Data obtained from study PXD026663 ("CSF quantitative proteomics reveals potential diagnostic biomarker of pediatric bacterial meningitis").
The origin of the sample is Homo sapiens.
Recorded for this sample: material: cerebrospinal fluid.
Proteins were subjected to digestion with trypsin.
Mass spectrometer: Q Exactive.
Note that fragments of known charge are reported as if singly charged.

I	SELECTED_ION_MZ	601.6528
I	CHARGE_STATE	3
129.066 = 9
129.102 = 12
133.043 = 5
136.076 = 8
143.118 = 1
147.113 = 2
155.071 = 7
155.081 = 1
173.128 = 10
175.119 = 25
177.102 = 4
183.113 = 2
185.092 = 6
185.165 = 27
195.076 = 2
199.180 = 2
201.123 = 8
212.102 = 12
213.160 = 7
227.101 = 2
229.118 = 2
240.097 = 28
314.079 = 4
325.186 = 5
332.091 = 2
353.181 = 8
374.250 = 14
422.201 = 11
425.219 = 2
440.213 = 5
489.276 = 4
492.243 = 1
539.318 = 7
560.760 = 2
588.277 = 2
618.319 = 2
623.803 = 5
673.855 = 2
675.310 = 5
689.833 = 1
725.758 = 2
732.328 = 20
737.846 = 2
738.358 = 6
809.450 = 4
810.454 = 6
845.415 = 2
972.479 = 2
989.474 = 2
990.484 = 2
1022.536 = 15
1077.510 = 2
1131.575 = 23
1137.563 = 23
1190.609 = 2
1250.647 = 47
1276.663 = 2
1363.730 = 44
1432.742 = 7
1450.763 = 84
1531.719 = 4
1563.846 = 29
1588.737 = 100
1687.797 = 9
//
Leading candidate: [-18.0106]-EQLSLLDRFTEDAKR (70%)
Annotated peaks: 173.128: int. LS-CO, 175.119: y1, 183.113: int. LS-H2O, 201.123: int. LS, 212.102: a2, 229.118: int. LD, 240.097: b2, 325.186: a3, 353.181: b3, 374.250: y3, 422.201: b4-H2O, 440.213: b4, 489.276: y4, 618.319: y5, 673.855: y11-NH3++, 1022.536: y8, 1137.563: y9, 1250.647: y10, 1363.730: y11, 1432.742: y12-H2O, 1450.763: y12, 1563.846: y13